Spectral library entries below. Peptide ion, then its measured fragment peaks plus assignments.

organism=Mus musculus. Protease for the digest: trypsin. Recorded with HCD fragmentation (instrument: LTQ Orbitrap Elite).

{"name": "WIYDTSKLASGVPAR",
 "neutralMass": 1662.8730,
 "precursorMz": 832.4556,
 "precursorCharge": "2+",
 "peak_list": [[1364.734,54,"y13"],[1201.666,25,"y12"],[1086.645,26,"y11"],[1045.559,7],[985.595,24,"y10"],[971.537,9],[898.571,15],[858.454,17],[823.943,13,"parent-NH3 2+"],[787.420,15],[770.464,42,"y8"],[739.415,9,"y14 2+"],[716.374,9],[696.346,10],[695.843,10],[682.871,40,"y13 2+"],[660.327,7],[657.377,49,"y7"],[601.339,7,"y12 2+"],[588.318,7],[586.338,27,"y6"],[568.354,9],[499.308,10,"y5"],[473.290,7],[343.214,28,"y3"],[326.188,11,"y3-NH3"],[300.175,34,"b2"],[294.032,7],[283.147,8],[276.021,13],[272.179,100,"a2"],[260.045,19],[255.153,25],[244.168,10],[239.177,7],[213.163,8],[212.043,25],[212.024,10],[210.028,94],[203.022,24],[201.127,7],[200.988,9],[200.145,9],[194.033,13],[185.167,8],[183.152,7],[178.056,85],[176.023,26],[175.122,24,"y1"],[173.131,8],[171.115,10],[167.001,8],[161.011,7],[160.045,25],[159.094,20,"immonium W"],[147.114,11],[143.120,11],[136.078,20,"immonium Y"],[134.995,22],[131.072,12],[130.067,9],[129.104,52],[122.083,8],[120.083,11]]}
Match confidence: 0.90

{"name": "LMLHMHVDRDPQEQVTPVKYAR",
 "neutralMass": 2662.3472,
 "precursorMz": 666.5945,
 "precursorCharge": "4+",
 "peak_list": [[915.947,2],[865.905,7,"b14 2+"],[834.465,9],[833.444,9],[801.877,4,"b13 2+"],[733.435,25,"y6"],[724.033,3],[723.357,4],[649.365,2],[648.122,4],[636.383,3,"y5"],[625.287,3],[624.800,3,"b10 2+"],[612.351,6],[577.613,3,"b14 3+"],[557.112,7],[537.315,7,"y4"],[536.622,2],[513.294,2],[470.306,9],[439.224,3],[417.747,3,"y7 2+"],[409.218,4,"y3"],[396.224,3],[382.189,3,"b6 2+"],[370.062,6],[368.065,10],[367.223,8,"y6 2+"],[351.050,5],[341.217,3],[278.053,3],[269.107,4],[260.041,10],[251.150,3],[245.131,4,"b2"],[244.064,8],[231.014,3],[223.118,3],[217.137,9,"a2"],[214.036,35],[212.041,100],[210.025,19],[205.107,3],[199.096,2],[194.030,9],[185.165,3],[179.037,2],[178.053,28],[177.112,4],[176.020,15],[175.119,5,"y1"],[169.134,8],[160.043,9],[155.070,4],[149.081,4],[147.112,3],[144.048,3],[136.075,3,"immonium Y"],[134.993,3],[133.086,11],[131.070,7],[129.102,13],[129.054,3],[120.081,3]]}
Match confidence: 0.99

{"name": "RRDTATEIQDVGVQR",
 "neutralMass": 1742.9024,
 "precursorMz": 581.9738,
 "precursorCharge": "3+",
 "peak_list": [[1317.672,12],[1316.687,16,"y12"],[1043.544,7,"y9"],[926.466,8,"b8-NH3"],[914.508,19,"y8"],[843.431,10],[842.930,9],[813.388,26,"b7-NH3"],[801.419,45,"y7"],[785.395,17,"b14 2+"],[784.385,14,"y7-NH3"],[721.369,17,"b13 2+"],[707.372,8],[684.344,11,"b6-NH3"],[673.359,45,"y6"],[671.835,21,"b12 2+"],[643.325,7,"b11 2+"],[628.414,7],[593.793,100,"b10 2+"],[585.286,14,"b10-NH3 2+"],[576.303,33,"parent-NH3 3+"],[575.972,22,"parent-H2O 3+"],[567.299,17],[558.335,84,"y5"],[536.280,22,"b9 2+"],[472.250,18,"b8 2+"],[468.290,9],[459.265,40,"y4"],[458.252,10],[415.708,69,"b7 2+"],[407.198,10,"b7-NH3 2+"],[401.712,21],[398.191,9],[393.694,7],[392.206,8,"y7-H2O 2+"],[351.187,8,"b6 2+"],[327.201,13],[325.070,16],[316.088,17],[315.164,8],[313.185,8],[286.150,10,"y2-NH3"],[253.067,20],[244.091,7,"int. QD"],[241.127,8],[223.116,8],[217.028,12],[214.622,57,"b3 2+"],[212.041,64],[210.025,23],[199.017,13],[178.629,15],[178.053,29],[175.119,37,"y1"],[160.042,9],[157.107,9,"b2 2+"],[156.011,36],[149.080,16],[147.100,11],[133.086,16],[131.070,19],[129.102,19],[129.054,9],[120.080,10]]}
Match confidence: 0.99

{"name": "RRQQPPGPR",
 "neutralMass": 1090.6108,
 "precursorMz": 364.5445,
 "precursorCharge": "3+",
 "peak_list": [[779.425,5,"y7"],[762.396,6,"y7-NH3"],[552.299,45,"b4-NH3"],[550.279,7],[538.304,6],[523.301,55,"y5"],[516.789,37],[510.277,8,"int. RQQP"],[471.565,26],[468.767,23,"y8 2+ iso1"],[468.264,19,"y8 2+"],[463.266,6],[460.255,6],[459.258,8,"b8 2+"],[453.783,8],[452.228,6],[451.983,6],[441.268,23,"b3"],[439.216,8],[429.215,24],[426.247,100,"y4"],[424.243,44,"b3-NH3"],[423.579,16],[419.735,6],[417.465,17],[417.214,6],[413.727,6],[413.228,5,"int. RQQ"],[410.730,74,"b7 2+"],[409.222,9,"y4-NH3"],[397.241,7],[396.732,19],[388.218,5],[384.251,5],[366.213,5],[358.870,26,"parent-NH3 3+"],[353.383,6],[353.193,6],[344.860,6],[333.693,7,"b5 2+"],[329.194,21,"y3"],[325.182,5,"b5-NH3 2+"],[294.156,17],[285.165,8,"b4 2+"],[276.653,17,"b4-NH3 2+"],[271.167,31],[262.152,23,"y5 2+"],[255.144,6,"y2-NH3"],[254.162,7,"y2-H2O"],[252.049,19],[251.046,8],[221.138,15,"b3 2+"],[213.627,8,"y4 2+"],[212.624,5,"b3-NH3 2+"],[209.092,5],[207.140,9],[175.119,59,"y1"],[159.112,23],[158.092,7,"y1-NH3"],[157.109,12,"b2 2+"],[147.113,8],[136.076,5],[130.086,5],[129.103,61]]}
Match confidence: 0.99